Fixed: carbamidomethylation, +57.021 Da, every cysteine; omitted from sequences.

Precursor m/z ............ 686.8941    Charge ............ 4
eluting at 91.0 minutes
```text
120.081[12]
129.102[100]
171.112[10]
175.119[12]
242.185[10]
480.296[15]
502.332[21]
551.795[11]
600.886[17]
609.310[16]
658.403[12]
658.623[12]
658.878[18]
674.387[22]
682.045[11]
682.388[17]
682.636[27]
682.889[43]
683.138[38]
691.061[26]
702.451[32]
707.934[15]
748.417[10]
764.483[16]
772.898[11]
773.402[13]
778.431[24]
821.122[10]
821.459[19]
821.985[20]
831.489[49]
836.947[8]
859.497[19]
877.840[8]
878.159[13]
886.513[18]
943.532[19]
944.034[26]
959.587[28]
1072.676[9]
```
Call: LGLKFDGKNEDLVDKIKESLTLLR, probability 99%
Formula: C123H210N32O38
Monoisotopic mass: 2743.5484 Da
Mass error: -0.4 ppm
Protein: Ubiquitin thioesterase otulin (OTULIN, Q96BN8)
Measured neutral mass: 2743.547 Da
Fragment annotation:
m/z 175.119: y1
m/z 502.332: y4
m/z 702.451: y6
m/z 831.489: y7
m/z 959.587: y8
m/z 480.296: y8 2+
m/z 1072.676: y9
m/z 600.886: y10 2+
m/z 658.403: y11 2+
m/z 707.934: y12 2+
m/z 764.483: y13 2+
m/z 821.985: y14 2+
m/z 886.513: y15 2+
m/z 943.532: y16 2+
m/z 691.061: y18 3+
m/z 778.431: y20 3+
m/z 821.122: y21 3+
m/z 877.840: y23 3+
m/z 658.623: y23 4+
m/z 171.112: b2
m/z 674.387: b6
m/z 859.497: b8
m/z 551.795: b10 2+
m/z 609.310: b11 2+
m/z 772.898: b14 2+
m/z 836.947: b15 2+
m/z 748.417: b20 3+
m/z 682.388: precursor-H2O 4+
m/z 682.636: precursor-NH3 4+
m/z 242.185: internal LK
m/z 120.081: imm. F
m/z 658.878: y23 4+ iso1
m/z 682.889: precursor-NH3 4+ iso1
m/z 683.138: precursor-NH3 4+ iso2
m/z 773.402: b14 2+ iso1
m/z 821.459: y21 3+ iso1
m/z 944.034: y16 2+ iso1

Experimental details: Taxonomy: Homo sapiens. The sample: extract: whole proteome; method: triplex SILAC (light/medium/heavy), basic reversed-phase fractionation, Q Exactive; silac mix: light lenalidomide 1 uM, medium lenalidomide 10 uM, heavy DMSO; fraction: 11. Cleavage enzyme: trypsin. The data were collected using HCD fragmentation.